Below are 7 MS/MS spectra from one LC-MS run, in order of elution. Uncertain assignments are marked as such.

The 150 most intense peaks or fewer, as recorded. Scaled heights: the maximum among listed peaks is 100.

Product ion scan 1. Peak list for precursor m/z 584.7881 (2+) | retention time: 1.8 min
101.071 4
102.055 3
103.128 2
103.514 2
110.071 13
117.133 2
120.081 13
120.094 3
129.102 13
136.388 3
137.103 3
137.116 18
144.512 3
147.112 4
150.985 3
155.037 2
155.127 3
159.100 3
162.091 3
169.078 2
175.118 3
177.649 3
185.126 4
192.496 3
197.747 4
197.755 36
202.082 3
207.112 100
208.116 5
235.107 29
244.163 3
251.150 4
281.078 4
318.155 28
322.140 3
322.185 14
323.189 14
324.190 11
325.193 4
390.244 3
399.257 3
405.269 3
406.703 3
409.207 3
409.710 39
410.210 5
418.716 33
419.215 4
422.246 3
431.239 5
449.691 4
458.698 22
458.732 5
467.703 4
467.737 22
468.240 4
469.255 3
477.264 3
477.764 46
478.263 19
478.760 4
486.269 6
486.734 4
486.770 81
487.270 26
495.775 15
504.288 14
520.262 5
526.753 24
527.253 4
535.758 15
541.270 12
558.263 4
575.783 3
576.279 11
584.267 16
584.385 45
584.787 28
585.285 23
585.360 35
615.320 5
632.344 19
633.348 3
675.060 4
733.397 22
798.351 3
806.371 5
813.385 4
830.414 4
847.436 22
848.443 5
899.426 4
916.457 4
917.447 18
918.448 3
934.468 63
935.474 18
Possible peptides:
1. SFSNTQNSRK (0.99)
Protein match: Serine/threonine-protein kinase Nek3 (NEK3, P51956)
Protein's organism: Homo sapiens
Peak labels: y1 (147.112), y3 (390.244), y4 (504.288), y5 (632.344), y6 (733.397), y7 (847.436), y8 (934.468), y8++ (467.737), y9++ (541.270), b2 (235.107), b3 (322.140), y1-H2O (129.102), y5-NH3 (615.320), y7-NH3 (830.414), y8-H2O (916.457), y8-NH3 (917.447), y8-H2O++ (458.732), a2 (207.112), parent-H2O++ (575.783), parent-NH3++ (576.279), parent++ (584.787), int SN (202.082), Q immonium (101.071), F immonium (120.081), a2 isotope (208.116), y8++ isotope (468.240), parent++ isotope (585.285), y5 isotope (633.348), y7 isotope (848.443), y8-NH3 isotope (918.448), y8 isotope (935.474)

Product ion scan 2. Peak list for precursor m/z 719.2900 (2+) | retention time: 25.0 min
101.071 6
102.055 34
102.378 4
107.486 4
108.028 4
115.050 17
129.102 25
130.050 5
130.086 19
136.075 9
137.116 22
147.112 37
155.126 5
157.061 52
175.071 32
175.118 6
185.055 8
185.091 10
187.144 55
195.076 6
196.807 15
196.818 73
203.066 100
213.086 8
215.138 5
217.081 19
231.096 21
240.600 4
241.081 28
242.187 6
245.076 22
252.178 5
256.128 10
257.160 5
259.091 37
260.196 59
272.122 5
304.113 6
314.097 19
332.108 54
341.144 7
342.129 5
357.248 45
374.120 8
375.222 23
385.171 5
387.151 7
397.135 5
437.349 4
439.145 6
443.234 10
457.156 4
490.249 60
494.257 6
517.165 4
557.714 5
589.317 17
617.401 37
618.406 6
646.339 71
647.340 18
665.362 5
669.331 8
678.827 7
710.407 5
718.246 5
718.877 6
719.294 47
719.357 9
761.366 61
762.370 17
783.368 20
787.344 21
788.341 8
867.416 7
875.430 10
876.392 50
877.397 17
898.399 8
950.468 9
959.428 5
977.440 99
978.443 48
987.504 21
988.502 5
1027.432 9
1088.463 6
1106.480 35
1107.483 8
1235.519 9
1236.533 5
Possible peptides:
1. SDEETDDGVDDLK (0.90)
Protein match: DmX-like protein 1 (DMXL1, Q9Y485)
Protein's organism: Homo sapiens
Peak labels: y1 (147.112), y2 (260.196), y3 (375.222), y4 (490.249), y5 (589.317), y6 (646.339), y7 (761.366), y8 (876.392), y9 (977.440), y10 (1106.480), y11 (1235.519), b2 (203.066), b3 (332.108), y1-H2O (129.102), y1-NH3 (130.086), y2-H2O (242.187), y9-H2O (959.428), y10-H2O (1088.463), b2-H2O (185.055), b3-H2O (314.097), a2 (175.071), a3 (304.113), parent++ (719.294), int ET-H2O (213.086), int TD (217.081), int ET (231.096), int EE-H2O (241.081), int DE (245.076), int EE (259.091), int DGV (272.122), int DEE (374.120), int DDGV (387.151), E immonium (102.055), y6 isotope (647.340), y7 isotope (762.370), y8 isotope (877.397), y9 isotope (978.443), y10 isotope (1107.483)

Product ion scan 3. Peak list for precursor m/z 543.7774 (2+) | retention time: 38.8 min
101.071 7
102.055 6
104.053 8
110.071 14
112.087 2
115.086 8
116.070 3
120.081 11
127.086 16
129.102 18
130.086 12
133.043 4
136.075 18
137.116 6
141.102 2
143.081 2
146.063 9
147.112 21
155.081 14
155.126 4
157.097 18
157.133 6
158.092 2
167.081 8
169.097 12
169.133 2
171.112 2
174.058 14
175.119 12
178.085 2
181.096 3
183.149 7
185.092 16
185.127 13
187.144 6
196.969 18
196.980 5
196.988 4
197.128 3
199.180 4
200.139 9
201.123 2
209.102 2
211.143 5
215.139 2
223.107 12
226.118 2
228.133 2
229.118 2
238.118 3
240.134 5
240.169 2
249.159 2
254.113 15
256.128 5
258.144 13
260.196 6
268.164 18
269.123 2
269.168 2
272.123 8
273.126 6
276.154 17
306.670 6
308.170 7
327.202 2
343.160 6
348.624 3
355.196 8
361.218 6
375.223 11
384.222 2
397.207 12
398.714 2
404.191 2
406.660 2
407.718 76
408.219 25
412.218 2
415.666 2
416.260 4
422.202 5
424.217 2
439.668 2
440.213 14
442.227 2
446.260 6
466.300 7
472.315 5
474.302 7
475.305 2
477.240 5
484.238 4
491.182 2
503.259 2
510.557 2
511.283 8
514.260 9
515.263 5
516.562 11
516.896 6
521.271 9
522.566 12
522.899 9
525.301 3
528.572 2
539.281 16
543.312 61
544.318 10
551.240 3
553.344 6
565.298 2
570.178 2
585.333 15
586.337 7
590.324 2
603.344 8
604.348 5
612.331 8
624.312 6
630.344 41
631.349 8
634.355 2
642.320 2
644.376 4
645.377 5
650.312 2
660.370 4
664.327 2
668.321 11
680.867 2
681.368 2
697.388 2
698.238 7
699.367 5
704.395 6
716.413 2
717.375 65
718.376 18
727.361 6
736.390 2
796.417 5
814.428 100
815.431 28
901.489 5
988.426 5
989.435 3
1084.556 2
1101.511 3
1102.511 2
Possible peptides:
1. [Acetyl]-MVPSSPAVEK (0.99)
Protein match: Reduced folate transporter (SLC19A1, P41440)
Protein's organism: Homo sapiens
Peak labels: y1 (147.112), y2 (276.154), y3 (375.223), y4 (446.260), y6 (630.344), y7 (717.375), y8 (814.428), y8++ (407.718), b1 (174.058), y1-H2O (129.102), y1-NH3 (130.086), y2-H2O (258.144), y5-H2O (525.301), y6-H2O (612.331), y6-H2O++ (306.670), y7-H2O (699.367), y8-H2O (796.417), y8-H2O++ (398.714), a1 (146.063), int SPA-H2O (238.118), int PSS-H2O (254.113), int SPA (256.128), int PAV (268.164), int PSS (272.123), int SSPA (343.160), int SPAV (355.196), int PAVE (397.207), int PSSPA (440.213), int PSSPAV (539.281), E immonium (102.055), M immonium (104.053), int PAV isotope (269.168), y8++ isotope (408.219), y6 isotope (631.349), y7 isotope (718.376), y8 isotope (815.431)

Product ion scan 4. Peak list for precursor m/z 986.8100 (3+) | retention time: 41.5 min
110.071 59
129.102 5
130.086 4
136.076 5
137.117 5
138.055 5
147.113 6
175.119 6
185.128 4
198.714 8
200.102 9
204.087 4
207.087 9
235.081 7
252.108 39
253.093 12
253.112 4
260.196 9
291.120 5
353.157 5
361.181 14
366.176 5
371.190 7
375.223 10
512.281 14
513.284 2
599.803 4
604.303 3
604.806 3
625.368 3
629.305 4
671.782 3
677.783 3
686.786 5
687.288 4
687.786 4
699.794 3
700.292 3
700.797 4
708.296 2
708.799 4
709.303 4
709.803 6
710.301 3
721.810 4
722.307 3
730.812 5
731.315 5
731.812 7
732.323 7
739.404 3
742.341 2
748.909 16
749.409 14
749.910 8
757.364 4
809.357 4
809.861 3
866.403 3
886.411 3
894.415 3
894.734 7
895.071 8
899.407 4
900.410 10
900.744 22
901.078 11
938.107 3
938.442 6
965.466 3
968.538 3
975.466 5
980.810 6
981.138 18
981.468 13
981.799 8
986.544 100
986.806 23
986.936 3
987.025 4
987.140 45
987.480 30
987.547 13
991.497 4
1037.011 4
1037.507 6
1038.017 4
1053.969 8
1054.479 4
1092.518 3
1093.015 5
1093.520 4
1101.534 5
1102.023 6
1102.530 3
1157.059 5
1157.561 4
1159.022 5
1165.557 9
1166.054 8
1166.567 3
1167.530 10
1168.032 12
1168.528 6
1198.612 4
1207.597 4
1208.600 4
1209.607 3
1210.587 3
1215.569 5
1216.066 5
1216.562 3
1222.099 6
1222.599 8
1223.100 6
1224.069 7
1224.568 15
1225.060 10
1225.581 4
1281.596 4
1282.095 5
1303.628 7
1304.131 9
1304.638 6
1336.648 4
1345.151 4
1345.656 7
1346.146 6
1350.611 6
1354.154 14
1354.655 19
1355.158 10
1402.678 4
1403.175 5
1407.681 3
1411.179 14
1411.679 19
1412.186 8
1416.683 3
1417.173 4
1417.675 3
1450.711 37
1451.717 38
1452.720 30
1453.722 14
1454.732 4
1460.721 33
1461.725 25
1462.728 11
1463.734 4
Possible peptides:
1. HNTYLQEC[Carbamidomethyl]TGQREPTYQLNIHDIK (0.99)
Protein match: E3 ubiquitin-protein ligase UBR4 (UBR4, Q5T4S7)
Protein's organism: Homo sapiens
Peak labels: y1 (147.113), y2 (260.196), y3 (375.223), y4 (512.281), y5 (625.368), y6 (739.404), y17++ (1037.011), y18++ (1101.534), y19++ (1165.557), y20++ (1222.099), y21++ (1303.628), y22++ (1354.154), y23++ (1411.179), b2 (252.108), b3 (353.157), b5 (629.305), b6 (757.364), b7 (886.411), b13++ (809.357), b17++ (1053.969), b19++ (1167.530), b20++ (1224.069), y1-H2O (129.102), y1-NH3 (130.086), y18-H2O++ (1092.518), y18-NH3++ (1093.015), y19-NH3++ (1157.059), y22-H2O++ (1345.151), y22-NH3++ (1345.656), y23-NH3++ (1402.678), b2-NH3 (235.081), b15-H2O++ (899.407), b19-NH3++ (1159.022), b20-NH3++ (1215.569), parent-H2O+++ (980.810), parent-NH3+++ (981.138), parent+++ (986.806), int HD (253.093), int IHD (366.176), int LQE (371.190), H immonium (110.071), Y immonium (136.076), b2 isotope (253.112), y4 isotope (513.284), b13++ isotope (809.861), parent-NH3+++ isotope (981.468), parent-NH3+++ 2nd isotope (981.799), parent+++ isotope (987.140), parent+++ 2nd isotope (987.480), y17++ isotope (1037.507), y17++ 2nd isotope (1038.017), b17++ isotope (1054.479), y18-NH3++ isotope (1093.520), y19-NH3++ isotope (1157.561), y19++ isotope (1166.054), b19++ isotope (1168.032), b19++ 2nd isotope (1168.528), b20-NH3++ isotope (1216.066), b20-NH3++ 2nd isotope (1216.562), y20++ isotope (1222.599), y20++ 2nd isotope (1223.100), b20++ isotope (1224.568), b20++ 2nd isotope (1225.060), y21++ isotope (1304.131), y21++ 2nd isotope (1304.638), y22-NH3++ isotope (1346.146), y22++ isotope (1354.655), y22++ 2nd isotope (1355.158), y23-NH3++ isotope (1403.175), y23++ isotope (1411.679), y23++ 2nd isotope (1412.186)

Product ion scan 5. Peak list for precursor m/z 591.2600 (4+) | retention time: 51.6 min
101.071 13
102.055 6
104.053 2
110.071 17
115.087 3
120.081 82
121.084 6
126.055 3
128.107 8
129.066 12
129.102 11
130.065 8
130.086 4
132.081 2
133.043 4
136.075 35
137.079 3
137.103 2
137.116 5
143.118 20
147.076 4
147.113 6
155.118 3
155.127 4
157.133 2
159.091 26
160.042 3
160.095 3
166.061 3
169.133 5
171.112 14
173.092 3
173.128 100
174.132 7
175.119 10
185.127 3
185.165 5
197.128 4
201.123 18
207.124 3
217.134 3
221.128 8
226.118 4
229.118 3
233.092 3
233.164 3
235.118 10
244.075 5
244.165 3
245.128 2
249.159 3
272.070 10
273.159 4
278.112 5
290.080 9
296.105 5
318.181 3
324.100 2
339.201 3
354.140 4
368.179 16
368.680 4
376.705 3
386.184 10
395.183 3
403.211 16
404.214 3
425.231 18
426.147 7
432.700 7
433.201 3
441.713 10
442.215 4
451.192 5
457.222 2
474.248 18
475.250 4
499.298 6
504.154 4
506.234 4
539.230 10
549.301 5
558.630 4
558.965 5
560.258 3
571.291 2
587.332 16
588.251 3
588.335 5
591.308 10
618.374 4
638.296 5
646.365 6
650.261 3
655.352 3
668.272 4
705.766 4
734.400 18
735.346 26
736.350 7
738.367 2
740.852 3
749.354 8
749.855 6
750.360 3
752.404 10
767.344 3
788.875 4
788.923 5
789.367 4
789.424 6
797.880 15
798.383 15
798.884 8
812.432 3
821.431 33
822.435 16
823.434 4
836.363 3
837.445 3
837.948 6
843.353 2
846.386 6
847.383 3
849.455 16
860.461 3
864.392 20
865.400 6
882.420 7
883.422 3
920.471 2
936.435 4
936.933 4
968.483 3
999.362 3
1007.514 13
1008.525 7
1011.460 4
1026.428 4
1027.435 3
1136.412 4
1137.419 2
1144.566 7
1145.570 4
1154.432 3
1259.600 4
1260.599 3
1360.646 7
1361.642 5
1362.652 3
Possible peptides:
1. TVEC[Carbamidomethyl]YN[Deamidated]PHTDHWSFLAPMR (0.50)
2. TVEC[Carbamidomethyl]YNPHTDHWSFLAPMR selected as M+1 (0.35)
A deamidated peptide is hard to tell from a heavier isotope of the unmodified one.
Protein match: Influenza virus NS1A-binding protein (IVNS1ABP, Q9Y6Y0)
Protein's organism: Homo sapiens
Peak labels for the first candidate: y1 (175.119), y3 (403.211), y4 (474.248), y5 (587.332), y6 (734.400), y7 (821.431), y8 (1007.514), y9 (1144.566), y10 (1259.600), y11 (1360.646), y12++ (749.354), y13++ (797.880), b2 (201.123), y3-NH3 (386.184), y4-NH3 (457.222), y4-NH3++ (229.118), y13-H2O++ (788.875), y13-NH3++ (789.367), y14-H2O++ (846.386), a2 (173.128), int LA-CO (157.133), int LA (185.127), int PH-CO (207.124), int PH (235.118), int EC[Carbamidomethyl]-H2O (272.070), int EC[Carbamidomethyl] (290.080), int C[Carbamidomethyl]Y-CO (296.105), int C[Carbamidomethyl]Y (324.100), int HTD (354.140), int N[Deamidated]PHT (451.192), int PHTDH (588.251), E immonium (102.055), M immonium (104.053), H immonium (110.071), F immonium (120.081), C(cam) immonium (133.043), Y immonium (136.075), W immonium (159.091), F immonium isotope (121.084), Y immonium isotope (137.079), W immonium isotope (160.095), a2 isotope (174.132), y3 isotope (404.214), y4 isotope (475.250), y5 isotope (588.335), y12++ isotope (749.855), y12++ 2nd isotope (750.360), y13++ isotope (798.383), y13++ 2nd isotope (798.884), y7 isotope (822.435), y7 2nd isotope (823.434), y8 isotope (1008.525), y9 isotope (1145.570), y10 isotope (1260.599), y11 isotope (1361.642), y11 2nd isotope (1362.652)

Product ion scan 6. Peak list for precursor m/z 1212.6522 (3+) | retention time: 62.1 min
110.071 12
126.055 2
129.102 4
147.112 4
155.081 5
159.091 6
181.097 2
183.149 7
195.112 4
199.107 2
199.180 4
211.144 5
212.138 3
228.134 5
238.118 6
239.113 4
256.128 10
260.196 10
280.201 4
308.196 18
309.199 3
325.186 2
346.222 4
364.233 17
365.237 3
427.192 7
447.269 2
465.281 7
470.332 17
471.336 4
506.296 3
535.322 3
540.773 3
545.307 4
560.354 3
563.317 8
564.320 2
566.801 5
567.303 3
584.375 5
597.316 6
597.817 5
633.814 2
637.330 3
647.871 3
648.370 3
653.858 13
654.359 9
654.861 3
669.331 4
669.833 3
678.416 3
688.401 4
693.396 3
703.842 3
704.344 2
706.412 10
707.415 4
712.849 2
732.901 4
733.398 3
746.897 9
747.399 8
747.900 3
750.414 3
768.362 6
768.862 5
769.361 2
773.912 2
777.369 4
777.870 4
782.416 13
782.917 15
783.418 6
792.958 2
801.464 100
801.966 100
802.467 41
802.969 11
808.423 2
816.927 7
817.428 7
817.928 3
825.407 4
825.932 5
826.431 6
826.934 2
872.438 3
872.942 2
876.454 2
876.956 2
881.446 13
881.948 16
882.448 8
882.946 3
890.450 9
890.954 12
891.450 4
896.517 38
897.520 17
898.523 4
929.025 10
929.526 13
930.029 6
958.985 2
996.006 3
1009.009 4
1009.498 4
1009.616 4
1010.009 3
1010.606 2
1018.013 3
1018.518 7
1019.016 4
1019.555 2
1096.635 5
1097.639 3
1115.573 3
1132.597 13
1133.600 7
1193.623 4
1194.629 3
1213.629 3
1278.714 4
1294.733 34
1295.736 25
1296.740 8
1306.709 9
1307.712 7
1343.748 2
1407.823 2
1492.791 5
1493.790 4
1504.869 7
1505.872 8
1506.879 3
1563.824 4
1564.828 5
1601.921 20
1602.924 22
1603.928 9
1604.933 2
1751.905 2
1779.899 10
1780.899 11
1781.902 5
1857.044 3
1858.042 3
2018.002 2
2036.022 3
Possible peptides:
1. LIHTLDDRTQLWASEPGTPPLPTSLPSQNPILK (0.99)
Protein match: Serrate RNA effector molecule homolog (SRRT, Q9BXP5)
Protein's organism: Homo sapiens
Peak labels: y1 (147.112), y2 (260.196), y4 (470.332), y5 (584.375), y8 (896.517), y10 (1096.635), y12 (1294.733), y12++ (647.871), y13 (1407.823), y14 (1504.869), y15 (1601.921), y15++ (801.464), y18 (1857.044), y18++ (929.025), b3 (364.233), b4 (465.281), b6 (693.396), b7 (808.423), b10 (1193.623), b10++ (597.316), b11 (1306.709), b11++ (653.858), b12 (1492.791), b12++ (746.897), b13 (1563.824), b13++ (782.416), b14++ (825.932), b15 (1779.899), b15++ (890.450), b18++ (1018.013), y1-H2O (129.102), y15-NH3++ (792.958), b3-H2O (346.222), b4-H2O (447.269), b5-H2O (560.354), b14-H2O++ (816.927), b15-H2O++ (881.446), b18-NH3 (2018.002), b18-H2O++ (1009.009), b18-NH3++ (1009.498), a2 (199.180), a11 (1278.714), a15 (1751.905), int PG (155.081), int TP-H2O (181.097), int PL-CO (183.149), int PP (195.112), int TP (199.107), int PL (211.144), int PGT-H2O (238.118), int HT (239.113), int PGT (256.128), int PPL (308.196), int NPI (325.186), int PSQN (427.192), int PPLPT (506.296), int PGTPPL (563.317), int PSQNPI (637.330), H immonium (110.071), W immonium (159.091), int PPL isotope (309.199), b3 isotope (365.237), y4 isotope (471.336), int PGTPPL isotope (564.320), b10++ isotope (597.817), y12++ isotope (648.370), b11++ isotope (654.359), b11++ 2nd isotope (654.861), b12++ isotope (747.399), b12++ 2nd isotope (747.900), b13++ isotope (782.917), b13++ 2nd isotope (783.418), y15++ isotope (801.966), y15++ 2nd isotope (802.467), y15++ 3rd isotope (802.969), b14-H2O++ isotope (817.428), b14-H2O++ 2nd isotope (817.928), b14++ isotope (826.431), b14++ 2nd isotope (826.934), b15-H2O++ isotope (881.948), b15-H2O++ 2nd isotope (882.448), b15-H2O++ 3rd isotope (882.946), b15++ isotope (890.954), b15++ 2nd isotope (891.450), y8 isotope (897.520), y8 2nd isotope (898.523), y18++ isotope (929.526), y18++ 2nd isotope (930.029), b18++ isotope (1018.518), b18++ 2nd isotope (1019.016), y10 isotope (1097.639), b10 isotope (1194.629), y12 isotope (1295.736), y12 2nd isotope (1296.740), b11 isotope (1307.712), b12 isotope (1493.790), y14 isotope (1505.872), y14 2nd isotope (1506.879), b13 isotope (1564.828), y15 isotope (1602.924), y15 2nd isotope (1603.928), y15 3rd isotope (1604.933), b15 isotope (1780.899), b15 2nd isotope (1781.902), y18 isotope (1858.042)

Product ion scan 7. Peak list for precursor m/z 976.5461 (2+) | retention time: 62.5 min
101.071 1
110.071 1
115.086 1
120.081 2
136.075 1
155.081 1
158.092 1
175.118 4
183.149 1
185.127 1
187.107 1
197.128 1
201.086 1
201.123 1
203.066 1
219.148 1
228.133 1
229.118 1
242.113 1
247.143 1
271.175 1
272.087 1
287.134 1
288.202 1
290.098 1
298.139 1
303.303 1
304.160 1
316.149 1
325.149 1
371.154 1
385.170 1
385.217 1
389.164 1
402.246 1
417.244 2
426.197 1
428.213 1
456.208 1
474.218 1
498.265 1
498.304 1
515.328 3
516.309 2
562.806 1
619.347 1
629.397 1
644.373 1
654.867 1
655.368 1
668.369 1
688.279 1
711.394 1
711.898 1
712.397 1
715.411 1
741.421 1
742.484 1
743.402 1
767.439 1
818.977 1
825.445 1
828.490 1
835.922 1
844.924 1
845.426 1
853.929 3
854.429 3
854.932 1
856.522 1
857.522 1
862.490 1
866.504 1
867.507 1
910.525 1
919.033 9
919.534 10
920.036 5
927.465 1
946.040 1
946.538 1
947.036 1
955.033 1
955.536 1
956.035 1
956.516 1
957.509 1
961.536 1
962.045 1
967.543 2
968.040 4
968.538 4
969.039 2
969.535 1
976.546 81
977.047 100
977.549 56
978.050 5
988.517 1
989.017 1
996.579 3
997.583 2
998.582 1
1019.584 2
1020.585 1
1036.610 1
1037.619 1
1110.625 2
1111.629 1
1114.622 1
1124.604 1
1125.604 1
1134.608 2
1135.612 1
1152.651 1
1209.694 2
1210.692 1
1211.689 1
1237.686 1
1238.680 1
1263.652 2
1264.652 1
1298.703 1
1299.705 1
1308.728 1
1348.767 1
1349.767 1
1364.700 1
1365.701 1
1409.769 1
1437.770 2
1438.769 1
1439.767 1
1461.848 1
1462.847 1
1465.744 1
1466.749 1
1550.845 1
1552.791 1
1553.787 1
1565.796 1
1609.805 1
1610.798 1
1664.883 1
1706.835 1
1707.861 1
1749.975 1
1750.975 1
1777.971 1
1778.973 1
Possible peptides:
1. DISSALRVNPALAELNLR (0.99)
Protein match: Ribonuclease inhibitor (RNH1, P13489)
Protein's organism: Homo sapiens
Peak labels: y1 (175.118), y2 (288.202), y3 (402.246), y4 (515.328), y5 (644.373), y6 (715.411), y7 (828.490), y9 (996.579), y10 (1110.625), y11 (1209.694), y15++ (818.977), y16++ (862.490), y17++ (919.033), b2 (229.118), b3 (316.149), b5 (474.218), b7 (743.402), b9 (956.516), b11 (1124.604), b11++ (562.806), b12 (1237.686), b12++ (619.347), b13 (1308.728), b13++ (654.867), b14 (1437.770), b15 (1550.845), b16 (1664.883), b17 (1777.971), y1-NH3 (158.092), y2-NH3 (271.175), y3-NH3 (385.217), y4-NH3 (498.304), y12-NH3 (1348.767), y13-NH3 (1461.848), y17-NH3++ (910.525), b3-H2O (298.139), b4-H2O (385.170), b5-H2O (456.208), b8-NH3 (825.445), a2 (201.123), a14 (1409.769), a17 (1749.975), parent-H2O++ (967.543), parent-NH3++ (968.040), parent++ (976.546), int AL (185.127), int AE (201.086), int LN (228.133), int AELN (428.213), b13++ isotope (655.368), y17++ isotope (919.534), y17++ 2nd isotope (920.036), parent-NH3++ isotope (968.538), parent-NH3++ 2nd isotope (969.039), parent-NH3++ 3rd isotope (969.535), parent++ isotope (977.047), parent++ 2nd isotope (977.549), parent++ 3rd isotope (978.050), y9 isotope (997.583), y9 2nd isotope (998.582), y10 isotope (1111.629), b11 isotope (1125.604), y11 isotope (1210.692), y11 2nd isotope (1211.689), b12 isotope (1238.680), y12-NH3 isotope (1349.767), b14 isotope (1438.769), b14 2nd isotope (1439.767), y13-NH3 isotope (1462.847), a17 isotope (1750.975), b17 isotope (1778.973)

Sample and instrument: Sample organism: Homo sapiens. Experimental condition: strain: HEK293; material: cells; extract: total proteome; method: SILAC labelling; fraction: 04. enzyme=trypsin. Fragmented using HCD.